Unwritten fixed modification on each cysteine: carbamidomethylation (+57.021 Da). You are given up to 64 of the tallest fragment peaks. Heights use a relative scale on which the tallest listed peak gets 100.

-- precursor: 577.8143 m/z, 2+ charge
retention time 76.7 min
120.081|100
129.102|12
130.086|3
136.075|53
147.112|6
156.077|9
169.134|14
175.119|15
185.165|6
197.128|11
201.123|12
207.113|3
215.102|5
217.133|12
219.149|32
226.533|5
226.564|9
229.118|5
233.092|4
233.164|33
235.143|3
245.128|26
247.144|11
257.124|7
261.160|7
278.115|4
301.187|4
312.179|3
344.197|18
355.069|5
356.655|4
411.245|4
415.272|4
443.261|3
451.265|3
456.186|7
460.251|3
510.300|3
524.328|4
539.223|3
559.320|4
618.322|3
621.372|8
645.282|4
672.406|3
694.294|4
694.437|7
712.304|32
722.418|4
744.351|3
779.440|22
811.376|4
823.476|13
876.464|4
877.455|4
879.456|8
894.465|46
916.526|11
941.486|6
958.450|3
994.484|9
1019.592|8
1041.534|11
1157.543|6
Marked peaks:
- immonium F, 120.081
- immonium Y, 136.075
- y_1, 175.119
- a_2, 233.164
- b_2, 261.160
- y_3, 451.265
- y_5, 621.372
- y_6, 722.418
- y_7, 779.440
- y_8, 894.465
- y_9, 1041.534
Best candidate: LFDGTGLLYR
Estimated probability: 99%
Competing matches: none
Formula: C54H83N13O15; Precursor mass error: +0.8 ppm; Bond coverage: 7 of 9; Species: Fervidobacterium pennivorans; Cleavage: one end was not made by the enzyme

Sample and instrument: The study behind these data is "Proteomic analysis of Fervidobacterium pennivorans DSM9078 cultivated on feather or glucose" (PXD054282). The sample was obtained from Fervidobacterium pennivorans DSM 9078. Conditions of this sample: strain: DSM 9078; genome: CP003260. Cleaved with trypsin. These spectra were measured on Orbitrap Exploris 480.